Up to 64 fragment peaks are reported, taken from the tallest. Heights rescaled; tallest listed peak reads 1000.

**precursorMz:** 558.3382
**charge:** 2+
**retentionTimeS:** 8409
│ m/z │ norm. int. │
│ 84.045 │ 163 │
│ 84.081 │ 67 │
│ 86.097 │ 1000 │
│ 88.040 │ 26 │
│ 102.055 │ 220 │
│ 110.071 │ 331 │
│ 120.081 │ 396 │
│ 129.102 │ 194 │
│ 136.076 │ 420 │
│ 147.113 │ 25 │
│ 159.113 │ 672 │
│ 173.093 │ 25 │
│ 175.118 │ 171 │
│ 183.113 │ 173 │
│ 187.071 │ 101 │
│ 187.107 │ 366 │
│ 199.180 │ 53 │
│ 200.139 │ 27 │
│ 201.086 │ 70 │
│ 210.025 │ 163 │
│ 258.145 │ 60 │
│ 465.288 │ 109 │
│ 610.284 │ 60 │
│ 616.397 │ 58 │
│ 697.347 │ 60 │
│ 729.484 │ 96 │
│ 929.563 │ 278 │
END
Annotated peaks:
147.11  y1+ +K
616.40  y5+
729.48  y6+ +L
929.56  y8+ +AE
465.29  y8++
187.11  b2+ +SV
258.15  b3+ +A
129.10  y1-H2O+
159.11  a2+
173.09  internal AE-CO
201.09  internal AE
84.05  imm(E-H2O)
84.08  imm(K-NH3)
86.10  imm(L/I)
102.06  imm(E)
Rank 1: SVAELVEKLK
Certainty: confident
PTMs: none
Chemical formula: C50H90N12O16
Precursor error: +1.9 ppm
Backbone bonds with an ion: 5 of 9
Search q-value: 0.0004
Taxon: Pseudomonas putida

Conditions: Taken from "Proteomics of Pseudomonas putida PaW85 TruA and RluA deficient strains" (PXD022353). The origin of the sample is Pseudomonas putida KT2440. Sample details: strain: PaW85 (KT2440 isogenic); material: whole cells; genotype: truA deletion; medium: M9 glucose + casamino acids; time: mid-log phase. The proteins had been digested by trypsin. Acquired on LTQ Orbitrap XL.